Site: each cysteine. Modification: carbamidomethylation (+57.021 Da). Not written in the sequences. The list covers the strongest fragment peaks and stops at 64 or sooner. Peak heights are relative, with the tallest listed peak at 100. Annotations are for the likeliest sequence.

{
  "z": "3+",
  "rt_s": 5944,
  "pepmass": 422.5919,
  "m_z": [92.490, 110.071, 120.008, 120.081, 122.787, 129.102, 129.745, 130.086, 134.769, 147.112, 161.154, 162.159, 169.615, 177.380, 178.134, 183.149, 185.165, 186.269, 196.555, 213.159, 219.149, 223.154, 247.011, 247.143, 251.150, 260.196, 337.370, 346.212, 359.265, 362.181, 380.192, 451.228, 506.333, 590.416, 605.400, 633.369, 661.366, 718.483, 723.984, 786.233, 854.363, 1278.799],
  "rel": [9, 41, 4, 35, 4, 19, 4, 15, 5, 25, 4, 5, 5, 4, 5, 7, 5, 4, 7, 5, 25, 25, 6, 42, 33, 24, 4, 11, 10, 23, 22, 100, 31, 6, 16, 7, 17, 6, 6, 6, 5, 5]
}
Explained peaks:
- immonium H, 110.071
- immonium F, 120.081
- y1-H2O+, 129.102
- y1-NH3+, 130.086
- y1+, 147.112
- internal-LV-CO, 185.165
- internal-LV, 213.159
- internal-VF-CO, 219.149
- a2+, 223.154
- internal-VF, 247.143
- b2+, 251.150
- y2+, 260.196
- internal-VFV, 346.212
- y3+, 359.265
- b3-H2O+, 362.181
- b3+, 380.192
- b4+, 451.228
- y4+, 506.333
- y5+, 605.400
- a6+, 633.369
- b6+, 661.366
- y6+, 718.483
Candidate: HIEAPLVFVIK
Confidence in the match: 0.99
Molecular formula: C62H100N14O14
Monoisotopic mass: 1264.7543 Da
Precursor mass error: -0.4 ppm
Explained intensity: 84%
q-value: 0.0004
Organism: Sparus aurata
Neutral mass: 1264.754 Da

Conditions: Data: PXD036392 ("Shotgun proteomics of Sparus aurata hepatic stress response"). Origin (species): Sparus aurata. Sample conditions: material: liver; trial: overcrowding; time: 54 days. Peptides were produced with trypsin as the protease. Measured on Q Exactive.